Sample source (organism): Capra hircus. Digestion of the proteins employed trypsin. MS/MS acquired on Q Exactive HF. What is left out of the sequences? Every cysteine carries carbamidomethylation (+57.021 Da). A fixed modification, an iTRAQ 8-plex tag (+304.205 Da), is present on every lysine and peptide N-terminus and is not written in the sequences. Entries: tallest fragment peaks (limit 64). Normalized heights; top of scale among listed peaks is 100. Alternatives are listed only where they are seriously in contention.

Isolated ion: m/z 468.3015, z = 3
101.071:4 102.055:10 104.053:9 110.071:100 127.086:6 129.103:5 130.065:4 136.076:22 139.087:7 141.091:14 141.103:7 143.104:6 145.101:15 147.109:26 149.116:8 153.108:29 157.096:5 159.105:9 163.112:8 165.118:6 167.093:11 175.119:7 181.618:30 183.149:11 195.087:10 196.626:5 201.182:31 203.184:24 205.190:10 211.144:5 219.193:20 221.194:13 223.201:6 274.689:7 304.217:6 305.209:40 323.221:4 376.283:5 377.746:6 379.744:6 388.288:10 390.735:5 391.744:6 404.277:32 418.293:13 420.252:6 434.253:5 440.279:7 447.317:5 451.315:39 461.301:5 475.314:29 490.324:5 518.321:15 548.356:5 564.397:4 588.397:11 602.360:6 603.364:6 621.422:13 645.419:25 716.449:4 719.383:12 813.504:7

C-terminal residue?
It is lysine (K).

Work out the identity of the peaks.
{"451.315": "y1 +K", "564.397": "y2 +L", "621.422": "y3 +G", "379.744": "y4(2+) +H", "404.277": "b1 +V", "475.314": "b2 +A", "588.397": "b3 +L", "645.419": "b4 +G", "391.744": "b5(2+) +H", "420.252": "b6(2+) +G", "376.283": "a1", "447.317": "a2", "110.071": "H immonium", "305.209": "whole tag"}

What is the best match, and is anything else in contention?
  VALGHGLK [0.99]